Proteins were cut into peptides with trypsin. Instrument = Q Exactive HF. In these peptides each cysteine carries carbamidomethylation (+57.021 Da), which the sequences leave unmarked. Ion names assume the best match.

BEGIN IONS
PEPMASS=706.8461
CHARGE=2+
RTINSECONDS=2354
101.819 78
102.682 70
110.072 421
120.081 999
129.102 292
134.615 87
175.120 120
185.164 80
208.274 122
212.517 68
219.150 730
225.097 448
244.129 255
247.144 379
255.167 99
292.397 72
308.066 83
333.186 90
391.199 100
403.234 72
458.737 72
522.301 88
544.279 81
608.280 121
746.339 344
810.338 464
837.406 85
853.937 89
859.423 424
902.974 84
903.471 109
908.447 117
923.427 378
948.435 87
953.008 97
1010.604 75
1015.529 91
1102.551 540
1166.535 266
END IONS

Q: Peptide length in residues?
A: 13 residues in total.

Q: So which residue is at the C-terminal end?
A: Arginine (R)

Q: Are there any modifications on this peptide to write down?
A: Yes. What should be reported: oxidation on M10.

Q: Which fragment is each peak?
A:
120.081: F immonium
175.120: y1
219.150: a2
244.129: int(VSG)
247.144: b2
333.186: y3
391.199: b4
544.279: y5-64
608.280: y5
746.339: y7-64
810.338: y7
859.423: y8-64
923.427: y8
1102.551: y11-64
1166.535: y11

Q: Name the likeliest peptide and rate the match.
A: FVSGVLSDQM[Oxidation]SAR
Match confidence: 99%

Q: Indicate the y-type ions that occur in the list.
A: y1, y3, y5, y7, y8 and y11.

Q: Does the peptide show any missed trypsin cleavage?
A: It has none.

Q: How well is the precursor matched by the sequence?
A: Calculated m/z: 706.8456; error: +0.8 ppm.